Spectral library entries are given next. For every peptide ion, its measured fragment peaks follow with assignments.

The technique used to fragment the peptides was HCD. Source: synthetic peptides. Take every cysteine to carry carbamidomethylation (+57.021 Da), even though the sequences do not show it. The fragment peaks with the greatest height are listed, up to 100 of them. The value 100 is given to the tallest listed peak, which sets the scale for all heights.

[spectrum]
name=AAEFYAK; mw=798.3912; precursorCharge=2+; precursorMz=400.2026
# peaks
	115.087[43] a2
	129.102[1] y1-H2O
	130.086[1] y1-NH3
	136.076[3] immonium Y
	143.082[54] b2
	147.113[5] y1
	173.092[1] internal-AE-CO
	199.181[1]
	201.087[3] internal-AE
	218.150[10] y2
	272.124[6] b3
	277.118[2] internal-EF
	320.160[2] y5-H2O++
	329.165[2] y5++
	355.679[2] y6-H2O++
	364.684[6] y6++
	369.676[1]
	381.213[10] y3
	382.221[1]
	391.198[3] p-H2O++
	419.194[1] b4
	422.170[3] internal-EFY-H2O
	440.181[2] internal-EFY
	493.206[1]
	511.218[2] internal-AEFY
	528.282[31] y4
	574.320[2]
	582.256[1] b5
	639.314[10] y5-H2O
	657.324[100] y5
	710.352[1] y6-H2O
	728.361[31] y6
Conf.: confident

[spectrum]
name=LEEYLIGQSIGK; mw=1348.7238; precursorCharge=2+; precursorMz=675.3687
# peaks
	129.102[3] y1-H2O
	130.086[2] y1-NH3
	136.076[10] immonium Y
	147.113[3] y1
	186.088[2] internal-GQ
	186.124[3] y2-H2O
	197.129[3]
	199.181[3] internal-LI-CO
	204.134[22] y2
	215.139[67] a2
	227.175[4] internal-LI
	231.097[2] internal-EE-CO
	241.082[3] internal-EE-H2O
	243.134[82] b2
	247.107[4]
	249.160[8] internal-YL-CO
	255.108[4] internal-GQS-H2O
	259.092[11] internal-EE
	265.118[10] internal-EY-CO
	273.119[4] internal-GQS
	275.102[2] internal-EY-H2O
	277.155[9] internal-YL
	293.113[13] internal-EY
	296.197[2]
	299.172[4] internal-IGQ
	311.201[2]
	317.218[11] y3
	340.199[1]
	344.182[2] a3
	345.218[1]
	353.218[1]
	354.166[2] b3-H2O
	356.219[3]
	358.209[1]
	360.191[2]
	361.174[2]
	368.192[9]
	372.176[41] b3
	376.151[1]
	386.200[5]
	388.187[7] internal-EYL-H2O
	390.238[3] internal-YLI
	404.149[7]
	404.250[23] y4
	406.197[13] internal-EYL
	412.255[1] internal-LIGQ
	422.156[12] internal-EEY
	432.141[1]
	440.240[3]
	443.226[1]
	453.284[1]
	454.263[1]
	459.258[1]
	471.292[2]
	473.276[2]
	474.263[1]
	481.277[4]
	485.261[4]
	489.233[4]
	490.219[3]
	491.288[2]
	499.288[3]
	501.270[4]
	507.245[10] a4
	514.300[2] y5-H2O
	515.283[4] y5-NH3
	517.229[6] b4-H2O
	519.281[6] internal-EYLI
	532.309[8] y5
	535.240[19] b4
	554.293[2]
	558.291[1]
	571.320[2] y6-H2O
	572.301[3] y6-NH3
	575.314[2]
	588.302[1]
	589.330[100] y6
	602.319[1]
	603.302[5]
	620.329[8] a5
	630.313[2] b5-H2O
	648.324[9] b5
	662.351[1]
	684.406[2] y7-H2O
	685.391[2] y7-NH3
	702.414[69] y7
	704.360[1]
	716.386[1]
	761.405[2] b6
	773.383[2]
	791.396[1]
	815.499[39] y8
	978.561[27] y9
	1001.485[1]
	1071.525[1]
	1072.527[3]
	1089.593[5] y10-H2O
	1107.604[32] y10
	1218.630[2] y11-H2O
	1236.645[6] y11
Conf.: confident

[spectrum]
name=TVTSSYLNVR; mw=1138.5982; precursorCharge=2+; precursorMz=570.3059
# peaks
	161.092[2] internal-TS-CO
	171.076[1] internal-TS-H2O
	173.128[68] a2
	175.119[2] y1
	189.087[4] internal-TS
	201.123[48] b2
	258.108[1]
	274.188[1] y2
	284.160[1] b3-H2O
	302.171[10] b3
	367.203[3] y6-H2O++
	371.192[3] b4-H2O
	388.230[5] y3
	389.203[1] b4
	439.230[2]
	440.213[1]
	452.237[5]
	458.224[2] b5-H2O
	461.243[4] y8-H2O++
	470.248[11] y8++
	501.314[9] y4
	510.777[1] y9-H2O++
	519.782[1] y9++
	552.297[4]
	561.301[28] p-H2O++
	603.277[1]
	664.377[11] y5
	751.409[19] y6
	838.441[25] y7
	903.467[2]
	921.477[3] y8-H2O
	939.488[100] y8
Conf.: confident

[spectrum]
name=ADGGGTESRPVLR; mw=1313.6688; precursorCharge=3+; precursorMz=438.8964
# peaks
	102.055[1] immonium E
	110.071[1]
	113.070[1]
	120.080[1]
	124.039[8]
	127.050[2]
	141.065[1]
	145.061[7]
	158.092[1] y1-NH3
	159.076[2] a2
	169.060[2] b2-H2O
	170.045[13]
	173.092[2]
	175.119[8] y1
	183.112[2]
	187.071[5] b2
	199.070[2] internal-ES-H2O
	201.087[2]
	201.122[1]
	207.112[1]
	217.082[1] internal-ES
	227.066[5]
	244.094[1] b3
	288.202[1] y2
	364.232[8] y6++
	428.755[1] y7++
	479.277[2] y8++
	484.324[7] y4
	492.248[2]
	507.792[5] y9++
	508.287[4]
	527.292[1] y10-H2O++
	527.788[1] y10-NH3++
	536.299[20] y10++
	545.306[1]
	547.292[2]
	555.803[2] y11-H2O++
	556.302[4]
	564.809[100] y11++
	577.801[2]
	578.291[1]
	599.319[2]
	599.822[2]
	604.805[2]
	613.317[4] y12-H2O++
	613.817[5] y12-H2O++ 13C
	622.322[4] y12++
	622.823[4] y12++ 13C
	645.298[1]
	648.357[2]
	710.425[3] y6-NH3
	719.399[1]
	839.471[2] y7-NH3
	926.506[1]
	954.496[2]
Conf.: confident